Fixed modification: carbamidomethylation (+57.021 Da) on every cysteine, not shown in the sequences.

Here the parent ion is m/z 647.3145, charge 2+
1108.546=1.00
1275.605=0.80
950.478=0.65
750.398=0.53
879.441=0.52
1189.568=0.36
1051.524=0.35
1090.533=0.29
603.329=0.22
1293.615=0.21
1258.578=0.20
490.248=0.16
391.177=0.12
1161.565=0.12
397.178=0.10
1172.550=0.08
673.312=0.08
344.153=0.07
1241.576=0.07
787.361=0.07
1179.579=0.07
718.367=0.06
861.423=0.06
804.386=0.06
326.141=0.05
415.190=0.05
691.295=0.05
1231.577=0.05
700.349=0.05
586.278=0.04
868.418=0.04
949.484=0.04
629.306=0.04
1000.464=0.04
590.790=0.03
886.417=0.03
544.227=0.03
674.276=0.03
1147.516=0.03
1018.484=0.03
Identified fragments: 326.141 [b4-H2O], 344.153 [b4], 391.177 [y3], 397.178 [b5-H2O], 415.190 [b5], 490.248 [y4], 544.227 [b6], 603.329 [y5], 674.276 [b7-NH3], 691.295 [b7], 750.398 [y6], 787.361 [b8-NH3], 804.386 [b8], 861.423 [y7-H2O], 879.441 [y7], 886.417 [b9-NH3], 950.478 [y8], 1000.464 [b10-H2O], 1018.484 [b10], 1051.524 [y9], 1090.533 [y10-H2O], 1108.546 [y10], 1147.516 [b11], 1161.565 [y11-H2O], 1179.579 [y11], 1293.615 [parent]
Call: NAGTAEFLVDEK
Confidence: 0.99
PTMs: none
Formula: C56H88N14O21
Calculated monoisotopic mass: 1292.6248 Da
Intensity explained: 72%
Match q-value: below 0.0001
Protein match: Pyruvate carboxylase (PDIGIT_LOCUS14674, A0A9W4UVI6)
Residues: 320-331
Residues whose order the peaks leave open: none

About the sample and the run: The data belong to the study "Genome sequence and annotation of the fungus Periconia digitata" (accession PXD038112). Organism(s): Periconia digitata. Conditions of this sample: strain: Y3 (CNCM I-4278); material: mycelium. The enzyme used for digestion was trypsin. The mass spectrometer used for acquisition was timsTOF Pro.